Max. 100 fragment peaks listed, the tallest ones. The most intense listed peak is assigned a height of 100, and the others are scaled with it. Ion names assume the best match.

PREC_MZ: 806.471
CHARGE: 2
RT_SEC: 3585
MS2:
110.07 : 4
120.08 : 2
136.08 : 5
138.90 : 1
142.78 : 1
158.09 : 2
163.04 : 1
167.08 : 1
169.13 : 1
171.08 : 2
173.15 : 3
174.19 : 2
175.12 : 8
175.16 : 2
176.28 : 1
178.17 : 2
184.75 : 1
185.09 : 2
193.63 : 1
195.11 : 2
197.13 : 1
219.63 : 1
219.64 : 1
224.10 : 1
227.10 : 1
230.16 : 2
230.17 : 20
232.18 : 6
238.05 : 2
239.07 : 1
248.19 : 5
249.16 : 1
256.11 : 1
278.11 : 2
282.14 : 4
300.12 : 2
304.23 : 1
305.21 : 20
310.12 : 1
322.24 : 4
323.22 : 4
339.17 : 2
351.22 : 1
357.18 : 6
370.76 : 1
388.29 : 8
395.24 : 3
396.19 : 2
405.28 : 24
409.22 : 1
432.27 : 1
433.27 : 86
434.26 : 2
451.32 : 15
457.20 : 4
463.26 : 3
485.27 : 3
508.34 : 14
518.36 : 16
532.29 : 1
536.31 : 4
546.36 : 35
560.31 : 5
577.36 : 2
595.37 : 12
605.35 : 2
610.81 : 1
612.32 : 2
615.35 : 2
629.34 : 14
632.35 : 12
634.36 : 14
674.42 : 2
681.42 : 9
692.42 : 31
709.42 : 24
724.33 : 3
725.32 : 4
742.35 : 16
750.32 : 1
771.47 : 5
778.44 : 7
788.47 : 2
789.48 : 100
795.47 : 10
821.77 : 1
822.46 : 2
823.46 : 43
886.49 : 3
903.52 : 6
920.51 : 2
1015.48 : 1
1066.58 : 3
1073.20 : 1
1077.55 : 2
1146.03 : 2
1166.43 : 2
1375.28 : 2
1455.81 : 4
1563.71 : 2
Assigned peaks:
451.32: y(1)
508.34: y(2)
595.37: y(3)
692.42: y(4)
789.48: y(5)
395.24: y(5)^2
903.52: y(6)
1066.58: y(7)
433.27: b(1)
546.36: b(2)
709.42: b(3)
823.46: b(4)
920.51: b(5)
577.36: y(3)-H2O
674.42: y(4)-H2O
771.47: y(5)-H2O
886.49: y(6)-NH3
405.28: a(1)
518.36: a(2)
681.42: a(3)
795.47: a(4)
167.08: int PS-H2O
185.09: int PS
195.11: int PP
278.11: int YN
282.14: int PPS
339.17: int PPSG
396.19: int NPPS
136.08: immonium Y
305.21: tag ion
Proposed peptide: [TMTpro]-QIYNPPSGK[TMTpro] - 99%
PTMs: a TMTpro tag on the N-terminus and a TMTpro tag on K9
Theoretical neutral mass: 1610.9277 Da
Explained intensity: 68%
Bond coverage: 8 of 8
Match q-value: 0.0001
From protein: Apoptosis inhibitor 5 (Api5, O35841)
Location: 479-487
Taxon: Mus musculus
Measured neutral mass: 1610.927 Da
Order not fixed by the main ion series: none

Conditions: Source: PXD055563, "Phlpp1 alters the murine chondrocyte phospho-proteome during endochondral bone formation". Derived from Mus musculus. Sample conditions: material: chondrocytes; extract: total protein (unenriched); fraction: 11. The protease used was trypsin. For these measurements the instrument was Orbitrap Fusion Lumos.